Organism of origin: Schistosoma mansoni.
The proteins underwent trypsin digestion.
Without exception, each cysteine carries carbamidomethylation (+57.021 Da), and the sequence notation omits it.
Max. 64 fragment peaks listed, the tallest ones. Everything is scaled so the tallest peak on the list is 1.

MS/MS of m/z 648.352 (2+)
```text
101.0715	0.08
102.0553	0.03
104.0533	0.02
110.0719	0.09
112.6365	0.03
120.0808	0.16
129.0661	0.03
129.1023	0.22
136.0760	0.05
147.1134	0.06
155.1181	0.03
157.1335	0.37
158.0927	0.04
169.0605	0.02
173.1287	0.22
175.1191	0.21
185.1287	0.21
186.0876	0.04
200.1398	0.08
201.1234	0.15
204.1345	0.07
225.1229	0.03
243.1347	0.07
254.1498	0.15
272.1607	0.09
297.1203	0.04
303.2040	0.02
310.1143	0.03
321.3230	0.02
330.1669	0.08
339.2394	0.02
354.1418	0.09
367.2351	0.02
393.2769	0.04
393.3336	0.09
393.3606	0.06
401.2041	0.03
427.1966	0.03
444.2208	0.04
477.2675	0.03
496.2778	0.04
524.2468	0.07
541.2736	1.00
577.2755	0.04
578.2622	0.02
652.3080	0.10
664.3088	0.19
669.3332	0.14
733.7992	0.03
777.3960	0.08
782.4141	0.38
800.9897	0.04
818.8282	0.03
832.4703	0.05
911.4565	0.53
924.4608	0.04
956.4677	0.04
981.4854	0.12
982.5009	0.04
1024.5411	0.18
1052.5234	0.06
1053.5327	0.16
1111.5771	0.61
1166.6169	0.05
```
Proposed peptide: AISIELQPGPDR
Confidence: 99%
Formula: C56H94N16O19
Monoisotopic mass: 1294.6881 Da
Bond coverage: 8 of 11
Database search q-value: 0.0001
Organism: Schistosoma mansoni
Precursor neutral mass: 1294.689 Da
Order taken from the database: A1-I2, G9-D11
Identified fragments:
```text
101.0715	0.08 [imm. Q]
102.0553	0.03 [imm. E]
104.0533	0.02 [?]
110.0719	0.09 [?]
112.6365	0.03 [?]
120.0808	0.16 [?]
129.0661	0.03 [?]
129.1023	0.22 [?]
136.0760	0.05 [?]
147.1134	0.06 [?]
155.1181	0.03 [?]
157.1335	0.37 [a2]
158.0927	0.04 [y1-17]
169.0605	0.02 [?]
173.1287	0.22 [int IS-28]
175.1191	0.21 [y1]
185.1287	0.21 [b2]
186.0876	0.04 [?]
200.1398	0.08 [?]
201.1234	0.15 [int IS]
204.1345	0.07 [?]
225.1229	0.03 [int IE-18]
243.1347	0.07 [int IE]
254.1498	0.15 [b3-18]
272.1607	0.09 [b3]
297.1203	0.04 [?]
303.2040	0.02 [?]
310.1143	0.03 [?]
321.3230	0.02 [?]
330.1669	0.08 [int SIE]
339.2394	0.02 [?]
354.1418	0.09 [?]
367.2351	0.02 [b4-18]
393.2769	0.04 [?]
393.3336	0.09 [?]
393.3606	0.06 [?]
401.2041	0.03 [?]
427.1966	0.03 [y4-17]
444.2208	0.04 [y4]
477.2675	0.03 [?]
496.2778	0.04 [b5-18]
524.2468	0.07 [y5-17]
541.2736	1.00 [y5]
577.2755	0.04 [?]
578.2622	0.02 [?]
652.3080	0.10 [y6-17]
664.3088	0.19 [?]
669.3332	0.14 [y6]
733.7992	0.03 [?]
777.3960	0.08 [?]
782.4141	0.38 [y7]
800.9897	0.04 [?]
818.8282	0.03 [?]
832.4703	0.05 [?]
911.4565	0.53 [y8]
924.4608	0.04 [?]
956.4677	0.04 [?]
981.4854	0.12 [?]
982.5009	0.04 [?]
1024.5411	0.18 [y9]
1052.5234	0.06 [?]
1053.5327	0.16 [?]
1111.5771	0.61 [y10]
1166.6169	0.05 [?]
```
Apparently also in the isolation window: EGQGFISAAEMR (2+), giving 577.28 is y5, 664.31 is y6, 777.40 is y7, 924.46 is y8, 981.49 is y9